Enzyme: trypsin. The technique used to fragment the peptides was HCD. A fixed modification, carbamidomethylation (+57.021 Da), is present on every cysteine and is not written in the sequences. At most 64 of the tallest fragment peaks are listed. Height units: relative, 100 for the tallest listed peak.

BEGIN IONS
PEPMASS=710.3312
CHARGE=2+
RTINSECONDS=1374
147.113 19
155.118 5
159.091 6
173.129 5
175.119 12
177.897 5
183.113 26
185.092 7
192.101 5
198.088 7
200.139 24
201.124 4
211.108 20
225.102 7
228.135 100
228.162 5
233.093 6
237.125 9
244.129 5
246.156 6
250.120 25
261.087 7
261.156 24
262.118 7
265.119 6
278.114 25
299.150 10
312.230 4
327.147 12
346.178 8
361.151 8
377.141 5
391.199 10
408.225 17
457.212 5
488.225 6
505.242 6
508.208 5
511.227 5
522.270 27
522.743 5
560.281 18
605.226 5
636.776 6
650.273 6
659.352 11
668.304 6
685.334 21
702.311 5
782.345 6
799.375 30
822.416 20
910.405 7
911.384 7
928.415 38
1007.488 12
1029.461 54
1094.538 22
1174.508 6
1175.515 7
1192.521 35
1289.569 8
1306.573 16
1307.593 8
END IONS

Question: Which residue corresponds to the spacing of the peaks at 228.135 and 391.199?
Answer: It works out to 163.064, which fits tyrosine (Y) (residue mass 163.063).

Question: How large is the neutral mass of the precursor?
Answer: Neutral mass = 2 × (m/z − 1.00728) = 1418.648 Da.

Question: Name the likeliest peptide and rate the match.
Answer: INYTENYNFNK 0.99

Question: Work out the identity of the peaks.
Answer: 147.113 y1; 200.139 a2; 211.108 b2-NH3; 228.135 b2; 237.125 internal YT-CO; 244.129 y2-NH3; 250.120 internal NY-CO; 261.156 y2; 262.118 internal NF; 265.119 internal YT; 278.114 internal NY; 391.199 b3; 408.225 y3; 505.242 y4-NH3; 508.208 internal NYTE; 522.270 y4; 668.304 y5-NH3; 685.334 y5; 782.345 y6-NH3; 799.375 y6; 910.405 y7-H2O; 911.384 y7-NH3; 928.415 y7; 1029.461 y8; 1174.508 y9-H2O; 1175.515 y9-NH3; 1192.521 y9; 1306.573 y10

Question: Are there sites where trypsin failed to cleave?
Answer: None.

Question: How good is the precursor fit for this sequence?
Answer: The calculated m/z comes out at 710.3306, for an error of +0.8 ppm.

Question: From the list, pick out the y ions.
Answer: y1, y2, y3, y4, y5, y6, y7, y8, y9 and y10.

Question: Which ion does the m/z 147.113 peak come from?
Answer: m/z: 147.113 | Ion: y1 | Description: the last residue (K), charge 1+